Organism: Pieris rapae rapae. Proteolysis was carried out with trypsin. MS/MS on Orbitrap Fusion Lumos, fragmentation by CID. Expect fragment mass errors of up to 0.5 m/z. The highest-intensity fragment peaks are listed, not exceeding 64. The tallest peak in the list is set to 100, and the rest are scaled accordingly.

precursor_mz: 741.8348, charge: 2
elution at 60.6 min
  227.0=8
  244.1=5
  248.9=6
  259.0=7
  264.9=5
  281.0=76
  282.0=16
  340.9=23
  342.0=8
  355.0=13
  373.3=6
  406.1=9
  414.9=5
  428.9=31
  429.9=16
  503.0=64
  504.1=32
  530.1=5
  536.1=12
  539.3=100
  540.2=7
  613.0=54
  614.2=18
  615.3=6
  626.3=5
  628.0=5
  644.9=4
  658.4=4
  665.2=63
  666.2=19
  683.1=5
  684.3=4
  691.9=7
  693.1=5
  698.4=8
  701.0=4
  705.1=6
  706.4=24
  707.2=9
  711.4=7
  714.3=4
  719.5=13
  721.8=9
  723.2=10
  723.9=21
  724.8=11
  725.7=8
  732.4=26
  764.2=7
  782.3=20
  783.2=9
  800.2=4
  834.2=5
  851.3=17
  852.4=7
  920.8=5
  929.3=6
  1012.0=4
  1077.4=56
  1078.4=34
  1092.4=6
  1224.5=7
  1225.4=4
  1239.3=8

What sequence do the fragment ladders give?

The neutral mass is 1481.655 Da for the 2+ precursor at m/z 741.8348.

Stepping through the y ions from the C-terminus, beginning from water plus a proton (19.018):
y2 244.1: +225.1 = a gap, perhaps K/Q + P
y4 536.1: +292.0 = a gap, perhaps E + Y
y5 665.2: +129.1 = E
y6 764.2: +99.0 = V
y7 851.3: +87.1 = S
y9 1077.4: +226.1 = a gap, perhaps E + P, or L/I + L/I
y10 1224.5: +147.1 = F
Taking the last y ion from MH+ leaves 258.2 = perhaps E + E

b series, N-terminal residue first, counted from a proton (1.007):
b2 259.0: +258.0 = perhaps E + E
b3 406.1: +147.1 = F
b4 503.0: +96.9 = P
b ion 1239.3: +736.3 = a gap (residues unknown)
Delta mass, final b ion to full peptide (MH+ minus water): 225.4 = a gap, perhaps K/Q + P

Joining the ladders at b 503.0 and y 851.3: 129.4 = E

What the steps support is <gap 258.0>FPESVE<gap 292.0><gap 225.1>; they leave the rest open.

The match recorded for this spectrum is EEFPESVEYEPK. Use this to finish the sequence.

The gap of 258.0 is EE, calculated 258.085.
The gap of 292.0 is YE, calculated 292.106.
The gap of 225.1 is PK, calculated 225.148.
Whole peptide: calculated 1481.656 Da, measured 1481.655.

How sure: firm
Fragment ions: {"y9++": 539.3, "b4+": 503.0, "y5+": 665.2, "y9+": 1077.4, "y10++": 613.0, "y9+ isotope": 1078.4, "y5+ isotope": 666.2, "y7+": 851.3, "y3-H2O+": 355.0, "y4+": 536.1, "b3+": 406.1, "b10+": 1239.3, "y2-NH3+": 227.0, "y10+": 1224.5, "y6+": 764.2, "y7+ isotope": 852.4, "b2+": 259.0, "b9-H2O+": 1092.4, "b8-H2O+": 929.3, "y7-NH3+": 834.2, "y2+": 244.1, "y10+ isotope": 1225.4, "b7-H2O+": 800.2}